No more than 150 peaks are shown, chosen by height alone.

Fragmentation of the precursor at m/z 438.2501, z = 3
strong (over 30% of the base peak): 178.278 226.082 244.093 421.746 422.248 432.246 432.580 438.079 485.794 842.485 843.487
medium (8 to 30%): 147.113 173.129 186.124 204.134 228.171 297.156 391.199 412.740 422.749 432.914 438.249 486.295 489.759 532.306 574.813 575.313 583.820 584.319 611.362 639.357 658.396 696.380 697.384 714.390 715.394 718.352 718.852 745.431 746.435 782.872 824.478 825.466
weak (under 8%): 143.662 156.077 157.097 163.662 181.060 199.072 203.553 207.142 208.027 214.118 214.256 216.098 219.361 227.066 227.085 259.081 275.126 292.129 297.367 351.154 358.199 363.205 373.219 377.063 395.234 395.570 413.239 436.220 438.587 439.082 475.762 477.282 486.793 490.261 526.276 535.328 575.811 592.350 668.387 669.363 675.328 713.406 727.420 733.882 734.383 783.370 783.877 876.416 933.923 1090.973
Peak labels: 147.113 y1 +K, 204.134 y2 +G, 658.396 y6, 745.431 y7 +S, 373.219 y7++, 842.485 y8 +P, 421.746 y8++, 485.794 y9++ +K, 535.328 y10++ +V, 592.350 y11++ +N, 395.234 y11+++, 244.093 b2 +EN, 583.820 b11++, 186.124 y2-H2O, 727.420 y7-H2O, 824.478 y8-H2O, 825.466 y8-NH3, 412.740 y8-H2O++, 477.282 y9-NH3++, 226.082 b2-H2O, 227.066 b2-NH3, 489.759 b9-H2O++, 574.813 b11-H2O++, 216.098 a2, 432.246 p-H2O+++, 438.249 p+++, 214.118 internal NV, 228.171 internal VK, 526.276 internal PSGRQ, 639.357 internal PSGRQI, 227.085 b2-H2O 13C, 395.570 y11+++ 13C, 413.239 y8-H2O++ 13C, 422.248 y8++ 13C, 422.749 y8++ 13C2, 432.580 p-H2O+++ 13C, 432.914 p-H2O+++ 13C2, 438.587 p+++ 13C, 486.295 y9++ 13C, 486.793 y9++ 13C2, 490.261 b9-H2O++ 13C, 575.313 b11-H2O++ 13C, 575.811 b11-H2O++ 13C2, 584.319 b11++ 13C, 746.435 y7 13C, 843.487 y8 13C
Suggested sequence: ENVKPSGRQIGK
Match confidence: almost certain, 99%
Runners-up: -
Mods: none
Calculated monoisotopic mass: 1311.7259 Da
Explained intensity: 65%
Cleavages seen: 8 of 11
Observed mass: 1311.728 Da
Order taken from the database: G7-I10

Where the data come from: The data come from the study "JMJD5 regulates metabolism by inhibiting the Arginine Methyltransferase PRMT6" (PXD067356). Organisms in this study: Homo sapiens and Mus musculus. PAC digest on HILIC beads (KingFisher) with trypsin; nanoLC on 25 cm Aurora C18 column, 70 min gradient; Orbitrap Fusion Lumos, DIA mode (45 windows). The sample: genotype: JMJD5 wild type. The proteins had been digested by trypsin. Measured on Orbitrap Fusion Lumos (HCD).